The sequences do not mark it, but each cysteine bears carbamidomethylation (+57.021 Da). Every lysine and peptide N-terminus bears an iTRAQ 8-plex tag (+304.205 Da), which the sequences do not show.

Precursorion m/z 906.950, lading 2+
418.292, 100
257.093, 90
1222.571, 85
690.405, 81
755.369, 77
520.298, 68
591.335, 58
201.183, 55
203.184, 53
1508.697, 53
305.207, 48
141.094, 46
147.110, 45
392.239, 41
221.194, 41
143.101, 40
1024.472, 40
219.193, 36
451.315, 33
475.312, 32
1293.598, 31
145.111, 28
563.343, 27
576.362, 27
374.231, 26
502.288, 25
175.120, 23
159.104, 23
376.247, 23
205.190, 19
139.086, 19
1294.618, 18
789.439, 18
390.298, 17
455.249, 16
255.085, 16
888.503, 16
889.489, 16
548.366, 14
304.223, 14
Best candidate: SQAPTPGDAYSTASR (probable)
Elemental formula: C69[13C]7H121N22[15N]O28
Calculated mass: 1811.8957 Da
Cleavages seen: 6 of 14
Measured neutral mass: 1811.885 Da
Fragment assignments:
* 175.120 = y1
* 392.239 = b1
* 502.288 = b2-H2O
* 520.298 = b2
* 563.343 = a3
* 591.335 = b3
* 755.369 = y7
* 789.439 = b5
* 1024.472 = y10
* 1222.571 = y12
* 1293.598 = y13

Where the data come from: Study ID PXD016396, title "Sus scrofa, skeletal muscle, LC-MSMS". Sample: Sus scrofa domesticus. Conditions of this sample: run type: fraction series; strain: Duroc x Landrace x Large White crossbred; material: longissimus dorsi skeletal muscle; multiplexed diets: control (1.31% lysine), lysine deficiency (0.83% lysine), lysine rescue, pooled reference; fraction: 10. Enzymatic digestion was performed using trypsin. Acquisition details: instrument Orbitrap Fusion, fragmentation HCD.